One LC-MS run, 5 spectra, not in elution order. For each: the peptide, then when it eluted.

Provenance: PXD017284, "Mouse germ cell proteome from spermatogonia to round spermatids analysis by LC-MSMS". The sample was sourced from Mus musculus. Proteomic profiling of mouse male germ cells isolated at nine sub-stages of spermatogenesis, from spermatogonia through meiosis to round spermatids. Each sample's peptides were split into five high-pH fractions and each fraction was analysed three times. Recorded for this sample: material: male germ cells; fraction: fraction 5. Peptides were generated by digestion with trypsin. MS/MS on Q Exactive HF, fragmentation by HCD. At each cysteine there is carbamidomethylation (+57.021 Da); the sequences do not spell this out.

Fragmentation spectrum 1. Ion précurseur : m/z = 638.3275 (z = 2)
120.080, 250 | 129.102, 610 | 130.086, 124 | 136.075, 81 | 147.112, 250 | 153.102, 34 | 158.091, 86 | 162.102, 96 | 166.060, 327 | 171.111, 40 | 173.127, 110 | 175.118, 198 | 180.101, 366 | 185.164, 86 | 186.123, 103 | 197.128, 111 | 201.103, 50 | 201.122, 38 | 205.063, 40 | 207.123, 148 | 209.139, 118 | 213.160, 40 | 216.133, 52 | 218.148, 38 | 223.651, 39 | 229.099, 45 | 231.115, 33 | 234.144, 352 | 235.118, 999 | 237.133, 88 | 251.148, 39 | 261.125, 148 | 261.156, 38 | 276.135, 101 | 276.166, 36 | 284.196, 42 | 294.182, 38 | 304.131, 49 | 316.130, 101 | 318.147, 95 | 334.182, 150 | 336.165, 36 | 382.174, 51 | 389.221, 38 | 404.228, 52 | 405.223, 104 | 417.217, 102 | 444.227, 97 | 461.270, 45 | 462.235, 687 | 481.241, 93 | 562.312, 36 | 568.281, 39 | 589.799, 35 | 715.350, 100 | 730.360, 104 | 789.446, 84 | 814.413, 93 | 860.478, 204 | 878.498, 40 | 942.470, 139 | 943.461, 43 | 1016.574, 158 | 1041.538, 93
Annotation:
* 120.080 = imm(F)
* 129.102 = y1-H2O
* 130.086 = y1-NH3
* 136.075 = imm(Y)
* 147.112 = y1
* 171.111 = int. VA
* 197.128 = int. VP
* 201.103 = int. PM-CO
* 207.123 = a2
* 209.139 = int. HV-CO
* 216.133 = y2-H2O
* 229.099 = int. PM
* 234.144 = y2
* 235.118 = b2
* 237.133 = int. HV
* 316.130 = int. PMS
* 334.182 = b3
* 382.174 = int. AYF
* 405.223 = b4
* 444.227 = y4-H2O
* 462.235 = y4
* 481.241 = int. VAYF
* 568.281 = b5
* 589.799 = y10++
* 715.350 = b6
* 814.413 = b7
* 942.470 = y8
* 1041.538 = y9
Candidates, best first:
- PHVAYFVPMSK (confidence 99%)
Retention time: 47.3 min

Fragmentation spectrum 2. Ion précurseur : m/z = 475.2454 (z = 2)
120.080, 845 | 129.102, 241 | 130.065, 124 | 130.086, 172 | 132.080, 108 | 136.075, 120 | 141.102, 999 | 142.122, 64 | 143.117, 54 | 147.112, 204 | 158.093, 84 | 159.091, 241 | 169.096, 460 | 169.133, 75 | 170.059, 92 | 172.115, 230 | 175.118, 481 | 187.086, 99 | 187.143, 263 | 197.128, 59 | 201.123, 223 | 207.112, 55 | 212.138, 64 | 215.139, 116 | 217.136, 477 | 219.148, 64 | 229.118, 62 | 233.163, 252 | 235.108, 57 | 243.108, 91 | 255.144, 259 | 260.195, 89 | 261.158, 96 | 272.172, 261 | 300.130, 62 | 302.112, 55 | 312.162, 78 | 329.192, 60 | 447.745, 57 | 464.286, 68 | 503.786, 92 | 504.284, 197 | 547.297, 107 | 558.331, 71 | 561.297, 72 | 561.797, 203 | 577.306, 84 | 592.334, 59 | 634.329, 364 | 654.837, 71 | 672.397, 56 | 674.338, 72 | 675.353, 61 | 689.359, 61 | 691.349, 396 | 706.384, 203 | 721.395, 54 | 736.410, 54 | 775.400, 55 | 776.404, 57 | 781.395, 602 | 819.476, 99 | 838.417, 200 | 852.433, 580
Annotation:
* 120.080 = imm(F)
* 141.102 = a2
* 158.093 = y1-NH3
* 169.096 = b2
* 175.118 = y1
* 207.112 = int. FS-CO
* 235.108 = int. FS
* 255.144 = y2-NH3
* 272.172 = y2
* 547.297 = y4
* 634.329 = y5
* 781.395 = y6
* 852.433 = y7
Candidates, best first:
- PAFSFQPR (confidence 99%)
Retention time: 47.6 min

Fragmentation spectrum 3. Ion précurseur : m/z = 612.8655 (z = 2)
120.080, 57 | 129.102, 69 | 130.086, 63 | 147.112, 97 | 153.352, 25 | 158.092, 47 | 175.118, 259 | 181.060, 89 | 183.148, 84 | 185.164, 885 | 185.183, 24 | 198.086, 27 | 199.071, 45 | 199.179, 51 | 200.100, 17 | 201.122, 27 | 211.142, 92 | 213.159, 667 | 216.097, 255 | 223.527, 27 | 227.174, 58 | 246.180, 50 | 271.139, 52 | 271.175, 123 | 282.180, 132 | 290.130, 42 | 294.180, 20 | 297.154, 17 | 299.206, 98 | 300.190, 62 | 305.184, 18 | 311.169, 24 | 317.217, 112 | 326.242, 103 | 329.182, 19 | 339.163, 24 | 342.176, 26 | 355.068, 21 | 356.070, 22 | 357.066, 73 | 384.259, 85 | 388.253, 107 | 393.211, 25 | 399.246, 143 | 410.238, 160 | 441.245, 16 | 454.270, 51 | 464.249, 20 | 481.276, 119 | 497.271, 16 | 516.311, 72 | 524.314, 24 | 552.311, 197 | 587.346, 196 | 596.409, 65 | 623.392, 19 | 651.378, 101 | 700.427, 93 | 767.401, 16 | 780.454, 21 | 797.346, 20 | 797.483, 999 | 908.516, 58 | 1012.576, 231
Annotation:
* 129.102 = y1-H2O
* 130.086 = y1-NH3
* 147.112 = y1
* 183.148 = int. PL-CO
* 185.164 = a2
* 198.086 = int. SQ-H2O
* 200.100 = int. AQ
* 201.122 = int. LS
* 211.142 = int. PL
* 213.159 = b2
* 216.097 = int. SQ
* 246.180 = y2
* 271.139 = int. AQA
* 282.180 = b3-H2O
* 294.180 = y6++
* 299.206 = y3-H2O
* 300.190 = b3
* 311.169 = int. LSQ-H2O
* 317.217 = y3
* 329.182 = int. LSQ
* 342.176 = int. AQAA
* 388.253 = y4
* 399.246 = y8++
* 410.238 = b4-H2O
* 481.276 = int. PLAQA
* 516.311 = y5
* 552.311 = int. PLAQAA
* 587.346 = y6
* 700.427 = y7
* 780.454 = y8-NH3
* 797.483 = y8
* 908.516 = b9
* 1012.576 = y10
Candidates, best first:
- VLSQPLAQAAVK (confidence 99%)
Retention time: 39.9 min

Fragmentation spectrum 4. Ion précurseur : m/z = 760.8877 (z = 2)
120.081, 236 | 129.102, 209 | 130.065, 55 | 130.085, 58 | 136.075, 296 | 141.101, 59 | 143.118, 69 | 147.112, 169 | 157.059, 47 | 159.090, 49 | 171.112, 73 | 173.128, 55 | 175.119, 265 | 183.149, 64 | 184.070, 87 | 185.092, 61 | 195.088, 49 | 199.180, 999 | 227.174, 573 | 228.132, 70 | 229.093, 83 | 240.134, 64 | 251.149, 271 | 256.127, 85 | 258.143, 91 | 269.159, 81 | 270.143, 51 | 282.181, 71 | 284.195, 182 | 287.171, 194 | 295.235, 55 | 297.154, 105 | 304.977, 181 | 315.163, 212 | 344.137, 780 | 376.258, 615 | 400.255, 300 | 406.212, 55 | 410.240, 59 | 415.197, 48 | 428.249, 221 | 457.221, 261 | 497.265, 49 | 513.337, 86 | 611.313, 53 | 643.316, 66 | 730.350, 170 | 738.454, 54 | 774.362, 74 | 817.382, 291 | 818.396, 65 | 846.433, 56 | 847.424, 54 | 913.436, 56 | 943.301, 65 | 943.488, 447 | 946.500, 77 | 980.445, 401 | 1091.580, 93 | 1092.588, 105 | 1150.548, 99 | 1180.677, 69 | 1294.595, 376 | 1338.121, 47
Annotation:
* 136.075 = imm(Y)
* 143.118 = int. LG-CO
* 171.112 = int. LG
* 195.088 = int. HG
* 199.180 = a2
* 227.174 = b2
* 240.134 = int. LGS-H2O
* 251.149 = int. LH
* 258.143 = int. LGS
* 284.195 = b3
* 315.163 = int. LGSG
* 344.137 = y3
* 400.255 = a5
* 410.240 = b5-H2O
* 428.249 = b5
* 457.221 = y4
* 643.316 = y6
* 730.350 = y7
* 817.382 = y8
* 980.445 = y9
* 1150.548 = y11
* 1294.595 = y13
Candidates, best first:
- ILGSGIYSSSVLHGM (confidence 99%)
Retention time: 72.7 min

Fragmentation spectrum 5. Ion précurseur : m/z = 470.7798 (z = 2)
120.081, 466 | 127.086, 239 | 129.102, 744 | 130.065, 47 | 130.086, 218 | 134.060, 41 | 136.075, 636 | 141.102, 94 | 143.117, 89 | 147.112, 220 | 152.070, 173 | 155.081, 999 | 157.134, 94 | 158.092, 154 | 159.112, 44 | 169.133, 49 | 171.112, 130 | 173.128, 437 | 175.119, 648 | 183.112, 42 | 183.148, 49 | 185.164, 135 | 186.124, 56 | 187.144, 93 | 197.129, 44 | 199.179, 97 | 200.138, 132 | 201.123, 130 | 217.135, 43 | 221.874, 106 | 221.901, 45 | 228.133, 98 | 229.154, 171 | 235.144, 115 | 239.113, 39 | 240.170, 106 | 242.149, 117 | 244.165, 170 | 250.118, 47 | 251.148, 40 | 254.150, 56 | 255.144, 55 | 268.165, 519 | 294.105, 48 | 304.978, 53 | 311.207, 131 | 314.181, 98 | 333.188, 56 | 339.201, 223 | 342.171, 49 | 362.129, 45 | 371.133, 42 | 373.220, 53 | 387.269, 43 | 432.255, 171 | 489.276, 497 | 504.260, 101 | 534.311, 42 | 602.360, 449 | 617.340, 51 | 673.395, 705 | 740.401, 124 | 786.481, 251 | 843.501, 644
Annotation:
* 127.086 = a2
* 143.117 = int. GL-CO
* 155.081 = b2
* 158.092 = y1-NH3
* 171.112 = int. GL
* 175.119 = y1
* 240.170 = a3
* 242.149 = int. GLA
* 268.165 = b3
* 311.207 = a4
* 314.181 = y3-NH3
* 339.201 = b4
* 432.255 = y4
* 489.276 = y5
* 602.360 = y6
* 673.395 = y7
* 786.481 = y8
* 843.501 = y9
Candidates, best first:
- PGLALGTGVR (confidence 99%)
Retention time: 40.3 min